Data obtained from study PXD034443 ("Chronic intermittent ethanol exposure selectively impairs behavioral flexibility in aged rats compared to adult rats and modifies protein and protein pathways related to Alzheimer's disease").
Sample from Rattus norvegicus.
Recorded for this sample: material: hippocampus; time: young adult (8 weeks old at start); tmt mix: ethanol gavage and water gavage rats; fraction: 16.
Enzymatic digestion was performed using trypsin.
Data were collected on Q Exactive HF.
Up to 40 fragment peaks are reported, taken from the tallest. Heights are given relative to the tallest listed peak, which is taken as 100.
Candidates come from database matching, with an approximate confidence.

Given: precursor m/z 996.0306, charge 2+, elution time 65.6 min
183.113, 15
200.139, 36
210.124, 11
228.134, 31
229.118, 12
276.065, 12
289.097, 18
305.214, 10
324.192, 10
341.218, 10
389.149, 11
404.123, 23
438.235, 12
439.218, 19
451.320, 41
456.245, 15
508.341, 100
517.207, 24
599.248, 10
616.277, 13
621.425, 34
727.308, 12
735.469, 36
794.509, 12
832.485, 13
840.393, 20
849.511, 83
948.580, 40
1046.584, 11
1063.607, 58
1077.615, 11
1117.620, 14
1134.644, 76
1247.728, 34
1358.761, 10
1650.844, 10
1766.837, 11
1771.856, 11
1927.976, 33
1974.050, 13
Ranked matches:
#1 QVIDC[Carbamidomethyl]QLADVNNLGK[TMTpro]	99%
PTMs: carbamidomethylation on C5 and a TMTpro tag on K15
Chemical formula: C78[13C]7H144N22[15N]2O28S
Explained intensity: 89%
Bonds covered: 13 of 14
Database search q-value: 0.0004
Protein match: Cytosol aminopeptidase (Lap3, Q68FS4)
Neutral mass: 1990.047 Da
Residues whose order the peaks leave open: Q1-V2
Annotated peaks:
  200.139 a2
  210.124 b2-H2O
  228.134 b2
  229.118 internal ID
  276.065 internal DC[Carbamidomethyl]
  289.097 internal C[Carbamidomethyl]Q
  305.214 intact tag
  324.192 b3-NH3
  341.218 b3
  389.149 internal IDC[Carbamidomethyl]
  404.123 internal DC[Carbamidomethyl]Q
  438.235 b4-H2O
  439.218 b4-NH3
  451.320 y1
  456.245 b4
  508.341 y2
  517.207 internal IDC[Carbamidomethyl]Q
  599.248 b5-NH3
  616.277 b5
  621.425 y3
  727.308 b6-NH3
  735.469 y4
  832.485 y5-NH3
  840.393 b7-NH3
  849.511 y5
  948.580 y6
  1046.584 y7-NH3
  1063.607 y7
  1117.620 y8-NH3
  1134.644 y8
  1247.728 y9
  1358.761 y10-NH3
  1650.844 y12